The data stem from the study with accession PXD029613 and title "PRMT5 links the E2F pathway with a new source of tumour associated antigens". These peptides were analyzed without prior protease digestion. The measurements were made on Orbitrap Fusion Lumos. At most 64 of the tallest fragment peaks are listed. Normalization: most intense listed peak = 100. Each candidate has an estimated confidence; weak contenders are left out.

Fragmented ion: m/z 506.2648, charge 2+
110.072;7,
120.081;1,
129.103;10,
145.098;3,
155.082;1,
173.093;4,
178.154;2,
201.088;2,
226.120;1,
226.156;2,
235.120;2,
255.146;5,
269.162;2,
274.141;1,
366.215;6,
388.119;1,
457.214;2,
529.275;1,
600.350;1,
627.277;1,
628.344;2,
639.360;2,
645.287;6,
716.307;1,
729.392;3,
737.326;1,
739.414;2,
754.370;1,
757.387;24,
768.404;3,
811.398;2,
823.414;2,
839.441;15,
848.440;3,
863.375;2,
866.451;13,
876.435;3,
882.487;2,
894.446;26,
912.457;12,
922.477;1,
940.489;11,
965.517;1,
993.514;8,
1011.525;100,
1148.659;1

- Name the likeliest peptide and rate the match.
  * ATAERVEHV, probability 99%

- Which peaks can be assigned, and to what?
  110.072 = imm H, 145.098 = a2, 155.082 = b2-H2O, 173.093 = b2, 226.120 = b3-H2O, 255.146 = y2, 529.275 = b5, 600.350 = a6, 628.344 = b6, 639.360 = y5, 729.392 = a7, 757.387 = b7, 768.404 = y6, 839.441 = y7, 866.451 = a8, 876.435 = b8-H2O, 894.446 = b8, 922.477 = y8-H2O, 940.489 = y8, 1011.525 = parent

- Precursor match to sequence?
  Theoretical m/z = 506.2645, thus error = +0.5 ppm.

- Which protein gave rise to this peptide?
  Rho GTPase-activating protein 4 (ARHGAP4, P98171), residues 609 to 617.

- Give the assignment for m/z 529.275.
  The peak at m/z 529.275 is b5: the first 5 residues (ATAER), charge 1+.